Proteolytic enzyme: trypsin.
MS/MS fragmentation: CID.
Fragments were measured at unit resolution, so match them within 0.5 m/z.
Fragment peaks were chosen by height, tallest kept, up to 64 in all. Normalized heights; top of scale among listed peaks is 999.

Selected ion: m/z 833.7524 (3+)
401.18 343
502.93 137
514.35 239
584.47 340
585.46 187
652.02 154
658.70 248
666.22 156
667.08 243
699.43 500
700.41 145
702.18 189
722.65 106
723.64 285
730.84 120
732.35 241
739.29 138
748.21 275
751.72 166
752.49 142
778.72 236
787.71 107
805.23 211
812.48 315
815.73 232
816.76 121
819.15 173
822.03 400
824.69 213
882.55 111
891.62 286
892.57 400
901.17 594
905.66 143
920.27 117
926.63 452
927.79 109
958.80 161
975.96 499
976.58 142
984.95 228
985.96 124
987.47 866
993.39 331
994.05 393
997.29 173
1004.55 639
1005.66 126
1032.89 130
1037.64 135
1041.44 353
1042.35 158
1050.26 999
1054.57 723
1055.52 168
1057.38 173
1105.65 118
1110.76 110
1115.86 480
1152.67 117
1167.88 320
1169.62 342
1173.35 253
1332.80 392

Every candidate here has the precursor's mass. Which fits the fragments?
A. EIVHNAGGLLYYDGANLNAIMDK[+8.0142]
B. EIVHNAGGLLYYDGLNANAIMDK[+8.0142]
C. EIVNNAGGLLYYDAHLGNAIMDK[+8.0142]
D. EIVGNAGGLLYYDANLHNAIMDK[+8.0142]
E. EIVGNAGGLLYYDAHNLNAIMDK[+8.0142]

Pick A, EIVHNAGGLLYYDGANLNAIMDK[+8.0142]. Compare the matched b and y ions: 28 for A, 25 for B, 11 for C, 12 for D and 15 for E.

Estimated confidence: 0.99
Fragment matches: 1050.26: b20++, 1054.57: y10, 1004.55: b10, 901.17: b17++, 699.43: y6, 1115.86: b21++, 926.63: y8, 1332.80: y12, 401.18: y3, 1169.62: y11, 584.47: b11++, 993.39: b19++, 812.48: y7, 891.62: b9, 723.64: b13++, 1173.35: b22++, 667.08: y12++, 514.35: y4, 805.23: y14++, 1055.52: y10 M+1, 666.22: b12++, 700.41: y6 M+1, 976.58: a10, 502.93: b10++, 1037.64: y10-NH3, 1005.66: b10 M+1, 927.79: y8 M+1, 787.71: b15++